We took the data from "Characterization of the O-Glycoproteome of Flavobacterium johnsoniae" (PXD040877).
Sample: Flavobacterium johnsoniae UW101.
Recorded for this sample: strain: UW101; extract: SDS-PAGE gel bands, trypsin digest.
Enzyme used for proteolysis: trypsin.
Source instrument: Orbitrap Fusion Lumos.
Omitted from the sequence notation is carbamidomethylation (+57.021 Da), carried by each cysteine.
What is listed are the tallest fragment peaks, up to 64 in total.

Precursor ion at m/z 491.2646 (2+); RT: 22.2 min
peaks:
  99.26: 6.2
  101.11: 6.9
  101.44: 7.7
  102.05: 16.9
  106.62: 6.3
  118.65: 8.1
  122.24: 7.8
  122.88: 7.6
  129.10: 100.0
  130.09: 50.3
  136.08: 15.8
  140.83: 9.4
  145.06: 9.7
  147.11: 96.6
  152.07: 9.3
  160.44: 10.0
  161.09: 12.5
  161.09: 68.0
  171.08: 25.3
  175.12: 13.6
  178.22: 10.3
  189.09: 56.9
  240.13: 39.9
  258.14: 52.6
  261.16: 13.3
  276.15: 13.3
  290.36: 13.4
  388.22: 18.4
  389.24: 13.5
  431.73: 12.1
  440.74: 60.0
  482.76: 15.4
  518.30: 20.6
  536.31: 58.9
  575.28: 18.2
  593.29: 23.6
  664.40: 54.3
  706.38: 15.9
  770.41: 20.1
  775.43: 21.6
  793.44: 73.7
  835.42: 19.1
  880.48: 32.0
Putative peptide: TSEKFLEK, probability 99%
Modifications: none; Elemental formula: C44H72N10O15; Calculated monoisotopic mass: 980.5179 Da; Precursor mass error: -3.3 ppm; Bonds covered: 7 of 7; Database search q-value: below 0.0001; Taxon: Flavobacterium johnsoniae; Observed mass: 980.515 Da
Identified fragments: K immonium at 101.11 | E immonium at 102.05 | y1-H2O at 129.10 | y1-NH3 at 130.09 | y1 at 147.11 | a2 at 161.09 | b2-H2O at 171.08 | b2 at 189.09 | y2-H2O at 258.14 | FL internal at 261.16 | y2 at 276.15 | y6-H2O 2+ at 388.22 | y3 at 389.24 | y7-H2O 2+ at 431.73 | y7 2+ at 440.74 | y4-H2O at 518.30 | y4 at 536.31 | b5-H2O at 575.28 | b5 at 593.29 | y5 at 664.40 | b6 at 706.38 | y6-H2O at 775.43 | y6 at 793.44 | b7 at 835.42 | y7 at 880.48